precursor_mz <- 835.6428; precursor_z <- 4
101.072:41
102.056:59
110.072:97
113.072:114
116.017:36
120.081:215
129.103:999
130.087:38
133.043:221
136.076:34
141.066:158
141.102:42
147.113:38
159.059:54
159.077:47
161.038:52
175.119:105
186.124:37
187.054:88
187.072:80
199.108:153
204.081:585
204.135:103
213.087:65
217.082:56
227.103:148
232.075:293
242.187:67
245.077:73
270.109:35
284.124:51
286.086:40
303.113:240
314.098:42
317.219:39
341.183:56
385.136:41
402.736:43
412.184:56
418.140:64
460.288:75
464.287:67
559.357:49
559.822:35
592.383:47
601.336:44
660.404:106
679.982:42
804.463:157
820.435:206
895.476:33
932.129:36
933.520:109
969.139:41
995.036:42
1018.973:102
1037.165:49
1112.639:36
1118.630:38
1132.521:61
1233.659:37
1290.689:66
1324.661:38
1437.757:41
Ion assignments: y1 +R at 175.119 | y4 +ATL at 460.288 | y5 +V at 559.357 | y6 +T at 660.404 | y7 +C(+57.02) at 820.435 | y8 +L at 933.520 | y9 +K(+57.02) at 1118.630 | y9 2+ at 559.822 | y10 +D at 1233.659 | y11 +G at 1290.689 | y12 +F at 1437.757 | y17 2+ at 995.036 | b2 +C(+57.02)A at 232.075 | b3 +A at 303.113 | b4 +D at 418.140 | y3-H2O 2+ at 186.124 | a1 at 133.043 | a2 at 204.081 | int. SA-H2O at 141.066 | int. SA at 159.077 | int. AD at 187.072 | int. ES at 217.082 | int. DE at 245.077 | imm E at 102.056 | imm H at 110.072 | imm F at 120.081
Best candidate: C(+57.02)AADESAENC(+57.02)DKSLHTLFGDK(+57.02)LC(+57.02)TVATLR
Estimated probability: 90%
Lower-ranked matches: none close
PTMs: carbamidomethylation on C1, carbamidomethylation on C10, carbamidomethylation on K21 and carbamidomethylation on C23 | Calculated mass: 3338.5330 Da | Intensity explained: 49% | Backbone bonds with an ion: 14 of 28 | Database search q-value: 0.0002 | Protein's organism: Equus caballus

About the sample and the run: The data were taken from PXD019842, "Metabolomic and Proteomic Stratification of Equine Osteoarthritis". The sample was prepared from Equus caballus. Recorded for this sample: material: synovial fluid; extract: native (no depletion). Digestion of the proteins employed trypsin. Instrument: Q Exactive.